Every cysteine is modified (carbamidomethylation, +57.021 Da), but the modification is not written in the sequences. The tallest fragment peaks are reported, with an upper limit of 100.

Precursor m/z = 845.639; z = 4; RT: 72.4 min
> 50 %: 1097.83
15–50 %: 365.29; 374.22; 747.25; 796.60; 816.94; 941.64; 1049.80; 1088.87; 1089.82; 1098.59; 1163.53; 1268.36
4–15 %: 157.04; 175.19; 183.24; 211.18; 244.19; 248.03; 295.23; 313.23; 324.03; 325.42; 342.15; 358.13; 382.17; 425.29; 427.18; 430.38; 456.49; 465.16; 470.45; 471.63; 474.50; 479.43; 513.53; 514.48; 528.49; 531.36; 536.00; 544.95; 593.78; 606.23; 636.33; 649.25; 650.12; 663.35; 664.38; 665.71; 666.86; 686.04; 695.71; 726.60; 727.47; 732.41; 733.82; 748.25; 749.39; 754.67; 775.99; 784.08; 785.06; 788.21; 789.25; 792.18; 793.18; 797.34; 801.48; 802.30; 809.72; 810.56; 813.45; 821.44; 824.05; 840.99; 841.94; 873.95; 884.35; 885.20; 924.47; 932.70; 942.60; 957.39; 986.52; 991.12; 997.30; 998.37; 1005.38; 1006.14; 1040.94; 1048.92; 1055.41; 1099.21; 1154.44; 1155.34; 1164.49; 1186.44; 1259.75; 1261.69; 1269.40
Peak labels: {"1097.83": "y20++", "747.25": "b6-H3PO4+", "1163.53": "y21++", "816.94": "b22+++", "374.22": "b6-H3PO4++", "941.64": "y17++", "1268.36": "y23++", "732.41": "y20+++", "801.48": "b14-H3PO4++ or y6-H2O+", "382.17": "b3-H3PO4+", "1048.92": "y19++", "813.45": "y22+++", "821.44": "precursor-H3PO4++++", "884.35": "y16++", "663.35": "y5+", "784.08": "y14++", "748.25": "b6-H3PO4+ M+1", "957.39": "b8-H3PO4+", "544.95": "b9-H3PO4++", "1055.41": "b8+", "295.23": "b2-H2O+", "1186.44": "b9+", "986.52": "y8-NH3+", "175.19": "y1+", "313.23": "b2+"}
Match: RRS[Phospho]PST[Phospho]PIMPSQNSNNSSSTSAIRPNNYR
Posterior probability: 75%
Alternative assignments: RRS[Phospho]PS[Phospho]TPIMPSQNSNNSSSTSAIRPNNYR (15%); RRSPS[Phospho]T[Phospho]PIMPSQNSNNSSSTSAIRPNNYR (10%)
Positional isomers that this scan does not fully resolve.
Measured neutral mass: 3378.527 Da

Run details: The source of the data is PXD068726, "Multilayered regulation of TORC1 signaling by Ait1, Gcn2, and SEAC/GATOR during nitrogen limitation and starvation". The sample derives from Saccharomyces cerevisiae. The study examines how the TORC1 regulators Ait1, Gcn2 and SEAC/GATOR tune TORC1 signalling in budding yeast as cells shift from glutamine to proline medium and then to complete nitrogen starvation. Phosphoproteomics, with total protein measured from the enrichment flow-through, is compared across mutant strains and nitrogen conditions. For digestion, trypsin was used. The peptides were measured on Orbitrap Fusion Lumos. Expect fragment mass errors of up to 0.5 m/z.